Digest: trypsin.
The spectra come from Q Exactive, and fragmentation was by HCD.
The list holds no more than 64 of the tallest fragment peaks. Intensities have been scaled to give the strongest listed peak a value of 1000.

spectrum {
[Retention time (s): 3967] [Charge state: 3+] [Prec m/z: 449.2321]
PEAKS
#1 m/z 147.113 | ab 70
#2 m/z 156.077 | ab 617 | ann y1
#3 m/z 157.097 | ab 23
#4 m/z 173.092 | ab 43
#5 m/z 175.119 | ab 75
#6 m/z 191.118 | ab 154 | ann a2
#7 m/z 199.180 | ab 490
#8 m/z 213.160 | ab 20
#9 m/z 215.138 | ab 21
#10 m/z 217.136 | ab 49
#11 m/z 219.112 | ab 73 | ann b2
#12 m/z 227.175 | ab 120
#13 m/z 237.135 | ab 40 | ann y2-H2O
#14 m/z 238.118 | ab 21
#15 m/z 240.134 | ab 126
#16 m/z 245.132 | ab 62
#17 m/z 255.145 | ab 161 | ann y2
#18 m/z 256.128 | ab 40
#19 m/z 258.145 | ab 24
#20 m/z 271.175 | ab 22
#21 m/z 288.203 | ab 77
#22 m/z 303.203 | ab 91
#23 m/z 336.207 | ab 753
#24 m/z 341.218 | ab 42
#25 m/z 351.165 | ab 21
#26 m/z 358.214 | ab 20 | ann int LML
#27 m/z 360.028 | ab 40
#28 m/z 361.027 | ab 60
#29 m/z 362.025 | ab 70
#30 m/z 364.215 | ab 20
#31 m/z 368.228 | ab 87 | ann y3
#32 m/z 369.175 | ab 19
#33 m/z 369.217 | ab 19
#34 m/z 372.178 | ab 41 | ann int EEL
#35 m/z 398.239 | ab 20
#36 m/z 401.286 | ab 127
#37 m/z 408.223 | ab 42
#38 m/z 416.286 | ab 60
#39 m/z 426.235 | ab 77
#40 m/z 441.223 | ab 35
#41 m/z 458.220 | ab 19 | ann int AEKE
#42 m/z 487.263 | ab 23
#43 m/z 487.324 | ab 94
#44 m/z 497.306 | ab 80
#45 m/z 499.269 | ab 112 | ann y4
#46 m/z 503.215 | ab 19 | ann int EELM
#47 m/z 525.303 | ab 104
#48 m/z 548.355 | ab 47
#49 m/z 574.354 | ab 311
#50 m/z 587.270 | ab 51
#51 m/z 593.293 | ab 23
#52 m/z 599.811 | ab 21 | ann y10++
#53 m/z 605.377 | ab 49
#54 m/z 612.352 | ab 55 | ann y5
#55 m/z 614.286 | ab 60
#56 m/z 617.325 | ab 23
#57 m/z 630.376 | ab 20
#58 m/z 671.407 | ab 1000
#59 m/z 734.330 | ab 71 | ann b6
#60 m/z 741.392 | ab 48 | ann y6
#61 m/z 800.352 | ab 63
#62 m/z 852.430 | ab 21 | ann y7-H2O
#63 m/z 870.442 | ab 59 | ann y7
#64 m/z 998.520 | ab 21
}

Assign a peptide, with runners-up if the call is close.
FAEKEELMLVH
Confidence in the match: 99%

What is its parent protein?
Protein deacetylase HDAC6 (Hdac6, A0A8I6GM68), residues 134 to 144.

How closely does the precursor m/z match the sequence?
Calculation gives m/z 449.2322, hence an error of -0.2 ppm.

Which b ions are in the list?
b2 and b6.